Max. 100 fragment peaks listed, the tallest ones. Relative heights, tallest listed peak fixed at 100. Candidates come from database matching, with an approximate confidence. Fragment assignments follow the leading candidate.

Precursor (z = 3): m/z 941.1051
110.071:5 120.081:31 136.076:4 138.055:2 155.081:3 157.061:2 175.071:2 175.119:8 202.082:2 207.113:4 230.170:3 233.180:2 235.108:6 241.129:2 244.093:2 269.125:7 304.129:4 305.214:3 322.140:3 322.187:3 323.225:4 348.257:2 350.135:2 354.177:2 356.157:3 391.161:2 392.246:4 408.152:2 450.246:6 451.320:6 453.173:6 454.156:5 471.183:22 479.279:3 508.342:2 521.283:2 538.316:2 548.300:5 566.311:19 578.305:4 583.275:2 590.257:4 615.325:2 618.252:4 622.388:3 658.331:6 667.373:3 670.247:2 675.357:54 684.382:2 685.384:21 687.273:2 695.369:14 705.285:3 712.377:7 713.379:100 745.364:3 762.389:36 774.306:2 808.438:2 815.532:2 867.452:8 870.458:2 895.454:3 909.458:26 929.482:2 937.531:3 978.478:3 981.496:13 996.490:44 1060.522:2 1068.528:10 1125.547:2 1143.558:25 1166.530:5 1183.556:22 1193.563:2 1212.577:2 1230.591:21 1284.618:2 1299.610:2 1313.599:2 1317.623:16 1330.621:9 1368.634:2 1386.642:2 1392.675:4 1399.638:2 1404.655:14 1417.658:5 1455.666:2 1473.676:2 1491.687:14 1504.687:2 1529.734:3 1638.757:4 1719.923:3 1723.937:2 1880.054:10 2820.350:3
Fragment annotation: 120.081 [F immonium]; 155.081 [internal PG]; 157.061 [internal SS-H2O]; 175.071 [internal SS]; 175.119 [y1+]; 202.082 [internal NS]; 207.113 [internal SF-CO]; 235.108 [internal SF]; 269.125 [internal PGN]; 304.129 [internal SSF-H2O]; 305.214 [intact tag]; 322.140 [internal SSF]; 322.187 [y2+]; 350.135 [internal SDF]; 354.177 [internal PGAGA]; 356.157 [internal PGNS]; 392.246 [b1+]; 450.246 [y4+]; 471.183 [internal PGNSD]; 479.279 [b2+]; 521.283 [y5+]; 538.316 [a3+]; 548.300 [b3-H2O+]; 566.311 [b3+]; 578.305 [y6+]; 618.252 [internal PGNSDF]; 658.331 [y7-NH3+]; 675.357 [y7+]; 685.384 [a4+]; 695.369 [b4-H2O+]; 713.379 [b4+]; 745.364 [y8-NH3+]; 762.389 [y8+]; 867.452 [b6+]; 909.458 [y9+]; 978.478 [y10-H2O+]; 981.496 [b7+]; 996.490 [y10+]; 1068.528 [b8+]; 1125.547 [y11-H2O+]; 1143.558 [y11+]; 1166.530 [b9-NH3+]; 1183.556 [b9+]; 1212.577 [y12-H2O+]; 1230.591 [y12+]; 1299.610 [y13-H2O+]; 1313.599 [b10-NH3+]; 1317.623 [y13+]; 1330.621 [b10+]; 1386.642 [y14-H2O+]; 1399.638 [b11-H2O+]; 1404.655 [y14+]; 1417.658 [b11+]; 1473.676 [y15-H2O+]; 1491.687 [y15+]; 1504.687 [b12+]; 1638.757 [y16+]
Call: (tmtpro)-SSSFPGNSDFSSSSFSFSPGAGAFR [0.99]
Chemical formula: C119[13C]7H178N30[15N]2O42 | Calculated monoisotopic mass: 2820.2952 Da | Cleavages seen: 22 of 24 | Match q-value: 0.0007 | Neutral mass: 2820.293 Da | Specificity: one end was not made by the enzyme | Order not fixed by the main ion series: P5-G6, G22-A23

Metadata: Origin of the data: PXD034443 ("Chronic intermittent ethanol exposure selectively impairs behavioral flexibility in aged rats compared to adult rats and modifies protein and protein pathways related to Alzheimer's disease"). Source organism: Rattus norvegicus. The peptides come from proteins digested with trypsin. The mass spectrometer was Q Exactive HF.